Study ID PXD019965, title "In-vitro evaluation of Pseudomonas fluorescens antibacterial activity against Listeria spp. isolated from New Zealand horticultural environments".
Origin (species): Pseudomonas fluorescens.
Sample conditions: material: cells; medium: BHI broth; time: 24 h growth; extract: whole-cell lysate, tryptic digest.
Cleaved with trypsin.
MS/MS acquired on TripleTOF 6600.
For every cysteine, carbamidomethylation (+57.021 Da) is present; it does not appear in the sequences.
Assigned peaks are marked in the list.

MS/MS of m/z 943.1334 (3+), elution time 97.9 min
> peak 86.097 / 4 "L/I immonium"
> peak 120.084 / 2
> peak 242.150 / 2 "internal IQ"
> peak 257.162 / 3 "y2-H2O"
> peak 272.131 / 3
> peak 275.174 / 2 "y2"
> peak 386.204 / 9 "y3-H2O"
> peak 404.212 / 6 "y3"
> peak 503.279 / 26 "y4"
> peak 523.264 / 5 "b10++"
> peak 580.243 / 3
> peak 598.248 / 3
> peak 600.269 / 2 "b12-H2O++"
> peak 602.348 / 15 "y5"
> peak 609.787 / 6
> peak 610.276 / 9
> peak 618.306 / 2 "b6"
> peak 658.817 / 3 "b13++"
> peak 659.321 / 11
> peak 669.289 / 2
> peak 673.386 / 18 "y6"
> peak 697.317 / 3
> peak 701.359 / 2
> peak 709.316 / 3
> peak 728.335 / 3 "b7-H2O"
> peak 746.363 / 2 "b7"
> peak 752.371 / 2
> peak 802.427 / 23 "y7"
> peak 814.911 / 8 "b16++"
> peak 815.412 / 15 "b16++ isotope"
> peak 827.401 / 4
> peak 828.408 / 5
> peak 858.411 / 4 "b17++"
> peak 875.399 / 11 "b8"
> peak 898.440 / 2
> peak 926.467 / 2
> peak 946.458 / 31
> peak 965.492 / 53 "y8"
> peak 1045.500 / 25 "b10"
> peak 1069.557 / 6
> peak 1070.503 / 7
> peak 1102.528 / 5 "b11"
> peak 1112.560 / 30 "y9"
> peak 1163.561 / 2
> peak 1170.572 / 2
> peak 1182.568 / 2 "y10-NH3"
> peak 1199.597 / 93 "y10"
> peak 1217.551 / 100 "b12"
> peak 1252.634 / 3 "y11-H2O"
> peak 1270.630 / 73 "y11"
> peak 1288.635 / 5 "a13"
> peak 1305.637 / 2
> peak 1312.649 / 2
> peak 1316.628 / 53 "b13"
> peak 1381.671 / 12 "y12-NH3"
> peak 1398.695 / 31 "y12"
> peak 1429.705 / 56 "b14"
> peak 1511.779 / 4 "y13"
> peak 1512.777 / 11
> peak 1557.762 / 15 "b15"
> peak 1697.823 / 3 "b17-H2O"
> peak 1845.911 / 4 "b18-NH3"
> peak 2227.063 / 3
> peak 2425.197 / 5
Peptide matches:
#1 FGADARQEAVGDVIQASFYEAVVEQK | near certain
Modified residues: none | Molecular formula: C125H191N33O42 | Monoisotopic mass: 2826.3824 Da | Precursor mass error: -1.4 ppm | Share of listed intensity explained: 85% | Taxon: Pseudomonas fluorescens | Measured neutral mass: 2826.378 Da